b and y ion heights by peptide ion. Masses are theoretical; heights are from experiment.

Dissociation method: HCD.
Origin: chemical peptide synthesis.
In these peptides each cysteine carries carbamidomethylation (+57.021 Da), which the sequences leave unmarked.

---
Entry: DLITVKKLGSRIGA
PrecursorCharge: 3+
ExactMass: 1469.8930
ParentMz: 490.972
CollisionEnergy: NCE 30
Mz: [147.076, 229.118, 337.203, 342.202, 401.251, 443.250, 456.300, 465.298, 503.294, 514.832, 560.315, 565.356, 621.898, 673.399, 801.494, 929.589, 1028.657]
rel_int: [50, 340, 20, 40, 50, 20, 10, 230, 30, 150, 280, 909, 999, 220, 160, 50, 10]
ann: ["y2+", "b2+", "y7++", "b3+", "y8++", "b4+", "b8++", "y9++", "y5+", "y10++", "y6+", "y11++", "y12++", "y7+", "y8+", "y9+", "y10+"]

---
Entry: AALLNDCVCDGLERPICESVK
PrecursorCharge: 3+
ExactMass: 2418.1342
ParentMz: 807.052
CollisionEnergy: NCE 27
Mz: [143.081, 147.113, 246.181, 256.166, 333.213, 369.250, 483.293, 559.287, 598.320, 622.286, 644.340, 701.853, 781.869, 831.403, 832.423, 911.418, 968.932, 988.524, 1017.449, 1025.953, 1082.495, 1139.037, 1287.673, 1562.730]
rel_int: [60, 20, 10, 440, 20, 80, 20, 20, 20, 20, 80, 40, 220, 160, 90, 300, 380, 10, 100, 999, 420, 70, 50, 10]
ann: ["b2+", "y1+", "y2+", "b3+", "y3+", "b4+", "b5+", "y9++", "b6+", "y5+", "y11++", "y12++", "y13++", "y14++", "y7+", "y15++", "y16++", "y8+", "b9+", "y17++", "y18++", "y19++", "y11+", "y13+"]

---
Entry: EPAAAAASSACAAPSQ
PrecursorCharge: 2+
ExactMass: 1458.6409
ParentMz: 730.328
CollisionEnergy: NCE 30
Mz: [147.076, 234.108, 331.161, 402.198, 440.214, 511.251, 582.288, 669.320, 756.352, 827.389, 987.420, 1058.457, 1129.494]
rel_int: [210, 130, 999, 70, 60, 60, 70, 30, 30, 60, 50, 70, 120]
ann: ["y1+", "y2+", "y3+", "y4+", "b5+", "b6+", "b7+", "b8+", "b9+", "b10+", "b11+", "b12+", "b13+"]

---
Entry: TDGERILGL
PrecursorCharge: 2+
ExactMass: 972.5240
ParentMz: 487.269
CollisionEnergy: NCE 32
Mz: [132.102, 189.123, 217.082, 274.103, 280.127, 302.207, 559.247, 571.393, 672.331, 700.435, 757.457, 785.415, 842.437, 872.484]
rel_int: [180, 270, 200, 20, 30, 20, 160, 90, 160, 60, 999, 190, 130, 350]
ann: ["y1+", "y2+", "b2+", "b3+", "b5++", "y3+", "b5+", "y5+", "b6+", "y6+", "y7+", "b7+", "b8+", "y8+"]

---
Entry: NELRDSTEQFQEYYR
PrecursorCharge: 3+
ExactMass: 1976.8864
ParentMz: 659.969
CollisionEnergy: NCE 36
Mz: [175.119, 244.093, 338.182, 357.177, 473.217, 501.246, 513.278, 628.305, 630.288, 632.286, 715.337, 758.347, 811.366, 816.385, 867.908, 902.395, 905.415, 945.427, 1033.474, 1073.486, 1162.516, 1220.554]
rel_int: [529, 270, 330, 60, 70, 709, 90, 90, 959, 40, 150, 999, 70, 280, 150, 40, 829, 699, 230, 440, 80, 60]
ann: ["y1+", "b2+", "y2+", "b3+", "b8++", "y3+", "b4+", "b5+", "y4+", "y9++", "b6+", "y5+", "y12++", "b7+", "y13++", "b14++", "y6+", "b8+", "y7+", "b9+", "y8+", "b10+"]

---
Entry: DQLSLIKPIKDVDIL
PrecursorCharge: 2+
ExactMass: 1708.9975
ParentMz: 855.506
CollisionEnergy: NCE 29
Mz: [132.102, 244.093, 245.186, 357.177, 444.209, 557.293, 568.856, 626.369, 670.377, 675.903, 677.421, 702.403, 733.417, 789.959, 797.993, 912.540, 1008.609, 1040.635, 1136.704, 1153.719, 1251.731, 1266.803, 1350.799, 1353.835, 1465.826]
rel_int: [20, 999, 120, 350, 230, 150, 20, 180, 160, 130, 70, 80, 749, 230, 50, 250, 60, 200, 60, 90, 30, 40, 30, 50, 10]
ann: ["y1+", "b2+", "y2+", "b3+", "b4+", "b5+", "b10++", "b11++", "b6+", "b12++", "y12++", "y6+", "b13++", "b14++", "y14++", "y8+", "b9+", "y9+", "b10+", "y10+", "b11+", "y11+", "b12+", "y12+", "b13+"]